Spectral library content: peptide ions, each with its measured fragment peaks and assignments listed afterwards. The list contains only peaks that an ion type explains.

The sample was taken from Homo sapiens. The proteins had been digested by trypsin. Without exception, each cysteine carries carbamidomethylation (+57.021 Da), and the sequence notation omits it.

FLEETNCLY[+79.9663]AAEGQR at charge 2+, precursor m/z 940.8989
1880.7854 / 100 parent; 874.3477 / 27 y7; 810.8198 / 20 y13++; 631.3156 / 19 y6; 1261.5018 / 14 y10; 560.2714 / 10 y5; 717.3224 / 8 b6-NH3; 360.1973 / 7 y3; 894.3525 / 7 b7; 360.1392 / 6 internal EET;
1147.4462 / 6 y9; 746.3030 / 4 y12++; 987.4356 / 4 y8; 489.2381 / 4 y4; 602.2760 / 4 b5-H2O; 1344.5316 / 3 y11-H2O
Assignment confidence: very strong